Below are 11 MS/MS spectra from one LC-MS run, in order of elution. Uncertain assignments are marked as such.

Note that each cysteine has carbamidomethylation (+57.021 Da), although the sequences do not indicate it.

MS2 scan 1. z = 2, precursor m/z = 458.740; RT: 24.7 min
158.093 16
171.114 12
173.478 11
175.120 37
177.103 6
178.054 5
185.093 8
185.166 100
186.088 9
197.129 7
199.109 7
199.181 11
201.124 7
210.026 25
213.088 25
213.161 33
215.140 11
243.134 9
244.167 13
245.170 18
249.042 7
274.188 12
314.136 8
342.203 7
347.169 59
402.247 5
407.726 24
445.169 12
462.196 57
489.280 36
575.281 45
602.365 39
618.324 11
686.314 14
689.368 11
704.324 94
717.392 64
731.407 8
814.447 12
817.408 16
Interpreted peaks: 175.12 is y1; 575.28 is y5; 704.32 is y6; 213.16 is b2; 342.20 is b3; 158.09 is y1-NH3; 686.31 is y6-H2O; 185.17 is a2
Leading candidate: IVEEEAAR - fair, 80%
Measured neutral mass: 915.465 Da
Likely interfering peptide: TPDLSQVR, 2+, precursor 458.25. Ions: 199.11 is b2; 274.19 is y2; 314.14 is b3; 402.25 is y3; 489.28 is y4; 602.37 is y5; 717.39 is y6; 814.45 is y7

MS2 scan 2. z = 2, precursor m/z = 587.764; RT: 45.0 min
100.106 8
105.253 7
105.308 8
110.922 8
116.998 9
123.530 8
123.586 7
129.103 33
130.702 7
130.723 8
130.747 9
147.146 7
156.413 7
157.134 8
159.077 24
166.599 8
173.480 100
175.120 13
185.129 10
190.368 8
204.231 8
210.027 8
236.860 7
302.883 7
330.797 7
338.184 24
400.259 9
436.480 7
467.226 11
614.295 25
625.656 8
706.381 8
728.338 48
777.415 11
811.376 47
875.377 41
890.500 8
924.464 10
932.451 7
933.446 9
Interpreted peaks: 175.12 is y1; 338.18 is y2; 467.23 is y3; 614.30 is y4; 728.34 is y5; 875.38 is y6; 811.38 is y6-CH4SO; 924.46 is y7-CH4SO; 159.08 is a2
Leading candidate: DAIM[Oxidation]NFEYR - firm, 99%
Protein match: Heterodisulfide reductase, iron-sulfur-binding subunit, putative (DVU_0849, Q72DT0)
Measured neutral mass: 1173.513 Da
Residues the ladder does not order: D1-I3

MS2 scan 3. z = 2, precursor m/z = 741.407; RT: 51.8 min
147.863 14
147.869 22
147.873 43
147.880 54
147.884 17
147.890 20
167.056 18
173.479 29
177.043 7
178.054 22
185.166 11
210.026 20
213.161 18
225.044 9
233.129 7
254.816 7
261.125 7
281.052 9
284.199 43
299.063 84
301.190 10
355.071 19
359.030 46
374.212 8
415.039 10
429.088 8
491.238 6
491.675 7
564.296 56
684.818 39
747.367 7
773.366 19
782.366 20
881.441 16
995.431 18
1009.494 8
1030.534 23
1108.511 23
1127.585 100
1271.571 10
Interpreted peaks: 1030.53 is y12; 1127.59 is y13; 564.30 is y13++; 213.16 is b2; 284.20 is b3; 185.17 is a2
Leading candidate: LVAAPGGGGSAADVLAR - good, 90%
Protein match: Leucine-binding protein domain-containing protein (DVU_0810, Q72DW9)
Measured neutral mass: 1480.799 Da
Residues the ladder does not order: L1-V2, G6-R17

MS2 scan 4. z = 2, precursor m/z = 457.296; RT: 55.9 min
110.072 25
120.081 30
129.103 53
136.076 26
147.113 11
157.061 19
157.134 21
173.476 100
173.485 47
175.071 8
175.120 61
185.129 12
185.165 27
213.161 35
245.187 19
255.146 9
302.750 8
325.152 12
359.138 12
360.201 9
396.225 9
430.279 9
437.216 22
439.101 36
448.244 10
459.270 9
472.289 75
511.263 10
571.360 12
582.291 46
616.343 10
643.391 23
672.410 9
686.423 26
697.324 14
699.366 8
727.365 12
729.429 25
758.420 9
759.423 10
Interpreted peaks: 147.11 is y1; 686.42 is y7; 129.10 is y1-H2O
Leading candidate: KVAGILANK - good, 90%
Protein match: Rhodanese-like domain protein (DVU_1368, Q72CB5)
Measured neutral mass: 912.577 Da
Residues the ladder does not order: K1-V2, A3-N8

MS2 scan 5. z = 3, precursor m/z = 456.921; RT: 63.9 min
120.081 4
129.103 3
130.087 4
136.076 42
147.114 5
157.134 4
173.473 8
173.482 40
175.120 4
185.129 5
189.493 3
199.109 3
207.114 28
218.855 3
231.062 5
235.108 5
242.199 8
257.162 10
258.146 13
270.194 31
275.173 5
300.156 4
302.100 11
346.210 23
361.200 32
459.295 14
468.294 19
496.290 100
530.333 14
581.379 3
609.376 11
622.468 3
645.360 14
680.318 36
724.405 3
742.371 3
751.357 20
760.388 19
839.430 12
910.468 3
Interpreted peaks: 147.11 is y1; 275.17 is y2; 346.21 is y3; 459.30 is y4; 530.33 is y5; 645.36 is y6; 760.39 is y7; 270.19 is b2; 496.29 is b4; 609.38 is b5; 724.41 is b6; 839.43 is b7; 910.47 is b8; 129.10 is y1-H2O; 130.09 is y1-NH3; 257.16 is y2-H2O; 258.15 is y2-NH3; 742.37 is y7-H2O; 175.12 is b3-H2O++; 242.20 is a2; 468.29 is a4; 581.38 is a5; 157.13 is AL-CO internal; 185.13 is AL internal; 231.06 is DD internal; 300.16 is DAL internal; 302.10 is DDA internal
Leading candidate: RLPEIDDALAQK - firm, 99%
Protein match: Trigger factor (tig, Q72CE9)
Measured neutral mass: 1367.741 Da
Residues the ladder does not order: R1-L2, P3-E4

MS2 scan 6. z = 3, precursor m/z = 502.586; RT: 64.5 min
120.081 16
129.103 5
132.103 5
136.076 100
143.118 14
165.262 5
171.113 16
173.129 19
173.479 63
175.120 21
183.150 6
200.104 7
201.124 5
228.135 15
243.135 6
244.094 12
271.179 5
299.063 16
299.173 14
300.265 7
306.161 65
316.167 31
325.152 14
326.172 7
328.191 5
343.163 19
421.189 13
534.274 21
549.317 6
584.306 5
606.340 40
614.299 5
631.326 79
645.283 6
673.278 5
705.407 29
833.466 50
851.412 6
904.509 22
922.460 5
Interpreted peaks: 175.12 is y1; 306.16 is y2; 421.19 is y3; 534.27 is y4; 631.33 is y5; 316.17 is y5++; 851.41 is y7; 244.09 is b2; 343.16 is b3; 584.31 is b5; 614.30 is y5-NH3; 325.15 is b3-H2O; 200.10 is QA internal; 326.17 is PLD internal; 136.08 is immonium Y
Leading candidate: ENVIQAGYPLDMR - firm, 99%
Protein match: sulfate adenylyltransferase (sat, Q72CI8)
Measured neutral mass: 1504.736 Da
Residues the ladder does not order: E1-N2, I4-Q5, G7-Y8
Likely interfering peptide: VAGAVGFNLR, 2+, precursor 502.29. Ions: 171.11 is b2; 228.14 is b3; 299.17 is b4; 549.32 is y4; 606.34 is y5; 705.41 is y6; 833.47 is y8; 904.51 is y9

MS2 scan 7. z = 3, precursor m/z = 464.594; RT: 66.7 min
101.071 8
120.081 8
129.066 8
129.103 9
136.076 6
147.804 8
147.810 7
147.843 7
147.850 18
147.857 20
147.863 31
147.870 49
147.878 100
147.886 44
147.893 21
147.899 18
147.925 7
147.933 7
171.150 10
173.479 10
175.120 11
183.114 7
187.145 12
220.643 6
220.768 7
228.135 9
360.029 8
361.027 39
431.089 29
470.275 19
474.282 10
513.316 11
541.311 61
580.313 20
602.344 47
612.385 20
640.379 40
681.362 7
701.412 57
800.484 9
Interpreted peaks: 580.31 is y5; 681.36 is y6; 470.28 is b4; 541.31 is b5; 640.38 is b6; 129.10 is y1-H2O; 513.32 is a5; 612.39 is a6; 101.07 is immonium Q; 120.08 is immonium F
Leading candidate: RLAEAVATSAFQK - good, 90%
Protein match: Peptidase, M16 family, putative (DVU_2379, Q729H2)
Measured neutral mass: 1390.760 Da
Residues the ladder does not order: R1-E4, S9-K13

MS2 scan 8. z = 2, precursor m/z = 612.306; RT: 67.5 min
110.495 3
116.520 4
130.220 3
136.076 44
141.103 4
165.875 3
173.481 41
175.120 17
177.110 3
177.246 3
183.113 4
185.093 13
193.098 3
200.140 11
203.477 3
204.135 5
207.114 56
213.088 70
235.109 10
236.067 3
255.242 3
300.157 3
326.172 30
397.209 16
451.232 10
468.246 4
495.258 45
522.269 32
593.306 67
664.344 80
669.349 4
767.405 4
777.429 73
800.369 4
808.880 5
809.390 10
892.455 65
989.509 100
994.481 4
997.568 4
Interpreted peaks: 175.12 is y1; 451.23 is y3; 522.27 is y4; 593.31 is y5; 664.34 is y6; 777.43 is y7; 892.46 is y8; 989.51 is y9; 495.26 is y9++; 235.11 is b2; 207.11 is a2; 185.09 is PD-CO internal; 213.09 is PD internal; 300.16 is DLA internal; 326.17 is PDL internal; 397.21 is PDLA internal; 468.25 is PDLAA internal; 136.08 is immonium Y
Leading candidate: AYPDLAAAFER - firm, 99%
Protein match: Transketolase (tkt, Q728S3)
Measured neutral mass: 1222.597 Da
Residues the ladder does not order: A1-Y2, F9-E10

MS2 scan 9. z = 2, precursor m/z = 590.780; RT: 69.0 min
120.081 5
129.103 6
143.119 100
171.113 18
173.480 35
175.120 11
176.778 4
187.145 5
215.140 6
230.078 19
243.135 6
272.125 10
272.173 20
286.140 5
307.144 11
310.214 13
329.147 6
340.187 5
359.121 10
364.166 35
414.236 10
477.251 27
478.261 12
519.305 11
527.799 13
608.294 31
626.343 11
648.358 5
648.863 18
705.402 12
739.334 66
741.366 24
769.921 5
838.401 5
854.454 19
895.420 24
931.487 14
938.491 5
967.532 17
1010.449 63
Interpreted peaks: 307.14 is y2; 364.17 is y3; 477.25 is y4; 608.29 is y5; 739.33 is y6; 838.40 is y7; 895.42 is y8; 1010.45 is y9; 171.11 is b2; 286.14 is b3; 129.10 is y1-H2O; 143.12 is a2; 272.13 is DGV internal
Leading candidate: GIDGVMMLGCK - firm, 99%
Protein match: Heterodisulfide reductase, iron-sulfur-binding subunit, putative (DVU_0849, Q72DT0)
Measured neutral mass: 1179.545 Da
Residues the ladder does not order: G1-I2, C10-K11

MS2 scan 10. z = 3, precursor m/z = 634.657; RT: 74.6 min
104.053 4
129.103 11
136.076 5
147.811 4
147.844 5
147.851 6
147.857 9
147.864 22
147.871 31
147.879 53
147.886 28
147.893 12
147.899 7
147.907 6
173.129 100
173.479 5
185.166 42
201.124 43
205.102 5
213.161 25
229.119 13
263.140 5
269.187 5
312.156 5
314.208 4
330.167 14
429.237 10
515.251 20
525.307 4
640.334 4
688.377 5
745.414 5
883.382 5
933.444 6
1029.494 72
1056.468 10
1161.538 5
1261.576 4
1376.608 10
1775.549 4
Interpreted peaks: 525.31 is y4; 640.33 is y5; 1029.49 is y8; 515.25 is y8++; 1261.58 is y10; 1376.61 is y11; 201.12 is b2; 314.21 is b3; 129.10 is y1-H2O; 312.16 is y5-NH3++; 173.13 is a2; 185.17 is VL-CO internal; 213.16 is VL internal; 229.12 is ID internal; 330.17 is IDT internal; 429.24 is VIDT internal; 104.05 is immonium M; 136.08 is immonium Y
Leading candidate: TVLVIDTMPYEDSYKK - good, 90%
Protein match: Rhodanese-like domain protein (DVU_2752, Q727V2)
Measured neutral mass: 1900.949 Da
Residues the ladder does not order: T1-V2, V4-I5, T7-M8, P9-E11, S13-K16

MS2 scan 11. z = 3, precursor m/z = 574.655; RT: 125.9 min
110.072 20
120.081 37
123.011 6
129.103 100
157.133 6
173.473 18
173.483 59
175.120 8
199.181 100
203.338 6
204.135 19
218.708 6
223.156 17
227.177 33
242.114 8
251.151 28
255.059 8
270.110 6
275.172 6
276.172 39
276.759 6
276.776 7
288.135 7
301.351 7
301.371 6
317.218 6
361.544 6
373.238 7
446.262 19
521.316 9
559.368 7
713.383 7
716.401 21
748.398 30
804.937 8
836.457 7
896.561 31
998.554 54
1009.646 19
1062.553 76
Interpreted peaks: 204.14 is y2; 317.22 is y3; 836.46 is y8; 1062.55 is y10; 748.40 is y14++; 804.94 is y15++; 227.18 is b2; 129.10 is y1-H2O; 998.55 is y10-CH4SO; 716.40 is y14-CH4SO++; 199.18 is a2; 120.08 is immonium F
Leading candidate: LLASFKPEGTTLM[Oxidation]LGK - good, 90%
Protein match: Heterodisulfide reductase, transmembrane subunit, putative (DVU_0850, Q72DS9)
Measured neutral mass: 1720.943 Da
Residues the ladder does not order: A3-K6, P7-E8, G9-M13, G15-K16

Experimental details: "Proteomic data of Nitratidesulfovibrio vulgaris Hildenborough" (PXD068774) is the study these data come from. The sample comes from Nitratidesulfovibrio vulgaris str. Hildenborough. The study examines how the sulfonamide antibiotic sulfamethoxazole (SMX) affects the physiology and proteome of the sulfate-reducing bacterium Nitratidesulfovibrio vulgaris Hildenborough, which transforms SMX anaerobically. Triplicate cultures grown on hydrogen plus acetate with sulfate, with or without 100 µM SMX, and SMX cultures grown with lactate and sulfate were harvested in stationary phase for label-free shotgun proteomics. Cell pellets freeze-thaw lysed, deoxycholate, DTT/IAA, in-solution trypsin digestion, BSA spike, C18 ziptip desalting; nanoLC C18 120-min gradient, Orbitrap Fusion positive mode, CID MS2 in ion trap, label-free. enzyme=trypsin. Note that the data were acquired on Orbitrap Fusion with HCD fragmentation.